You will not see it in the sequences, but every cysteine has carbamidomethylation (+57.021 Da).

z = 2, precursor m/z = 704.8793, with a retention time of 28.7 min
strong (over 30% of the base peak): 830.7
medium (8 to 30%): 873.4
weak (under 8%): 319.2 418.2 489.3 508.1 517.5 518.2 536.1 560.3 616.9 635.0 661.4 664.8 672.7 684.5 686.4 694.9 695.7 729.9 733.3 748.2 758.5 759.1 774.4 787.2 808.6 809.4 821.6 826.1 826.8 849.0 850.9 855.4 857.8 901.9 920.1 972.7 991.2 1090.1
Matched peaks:
- y5, 489.3
- y8, 774.4
- y9, 873.4
- b5, 536.1
- b6, 635.0
- b7, 748.2
- b9, 920.1
- b10, 991.2
- y9-H2O, 855.4
- parent-H2O++, 695.7
Putative peptide: YGDTVVLTAAVGSR (99%)
Mass error: +5.9 ppm
Explained intensity: 19%
Bond coverage: 5 of 13
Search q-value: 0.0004
Precursor neutral mass: 1407.744 Da
Stretches of unproven order: Y1-V5, T8-A9, V11-R14

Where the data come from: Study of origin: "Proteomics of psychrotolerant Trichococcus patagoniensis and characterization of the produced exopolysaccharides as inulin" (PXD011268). Material from Trichococcus patagoniensis was analysed. Sample conditions: strain: DSM 18806T; material: cells; treatment: growth at 0 °C; extract: French press lysate, in-gel tryptic digest; fraction: gel slice b. Protease for the digest: trypsin. Spectra were acquired by CID fragmentation; the instrument was LTQ Orbitrap. Fragment tolerance: 0.5 m/z.